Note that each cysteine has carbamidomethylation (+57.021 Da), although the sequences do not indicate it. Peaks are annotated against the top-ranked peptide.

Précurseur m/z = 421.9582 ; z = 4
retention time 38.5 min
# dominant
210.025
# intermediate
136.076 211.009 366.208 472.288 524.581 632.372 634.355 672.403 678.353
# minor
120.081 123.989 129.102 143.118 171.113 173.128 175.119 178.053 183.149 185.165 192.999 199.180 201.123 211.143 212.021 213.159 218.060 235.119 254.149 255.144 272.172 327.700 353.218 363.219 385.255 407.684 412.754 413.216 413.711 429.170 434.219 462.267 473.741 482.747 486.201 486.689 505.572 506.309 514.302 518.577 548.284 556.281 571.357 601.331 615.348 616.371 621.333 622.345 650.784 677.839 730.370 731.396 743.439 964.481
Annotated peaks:
immonium F	120.081
a_2	143.118
b_2	171.113
y_1	175.119
y_2-NH3	255.144
y_2	272.172
y_3	385.255
y_7(2+)	434.219
y_8-H2O(2+)	473.741
y_8(2+)	482.747
y_12(3+)	505.572
y_4	514.302
y_13(3+)	524.581
y_9(2+)	556.281
y_5	601.331
b_11(2+)	650.784
y_11(2+)	677.839
y_6	730.370
y_8	964.481
Best match: LGCDKFPHESELPR (prob. 99%)
Modifications: only the fixed ones | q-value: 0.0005 | From protein: Adipocyte enhancer-binding protein 1 (AEBP1, Q8IUX7) | Location: 875-888 | Organism: Homo sapiens | Measured neutral mass: 1683.804 Da | Termini: one end was not made by the enzyme

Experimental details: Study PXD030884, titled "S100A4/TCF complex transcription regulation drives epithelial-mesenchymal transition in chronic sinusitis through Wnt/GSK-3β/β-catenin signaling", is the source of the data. The sample analysed here came from Homo sapiens. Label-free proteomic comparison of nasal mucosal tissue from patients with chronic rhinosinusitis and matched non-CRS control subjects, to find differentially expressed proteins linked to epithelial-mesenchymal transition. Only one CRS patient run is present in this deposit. Conditions of this sample: material: nasal mucosa tissue; clinical group: chronic rhinosinusitis. Digestion was done with trypsin. The peptide ions were fragmented by HCD; the mass spectrometer was Q Exactive HF.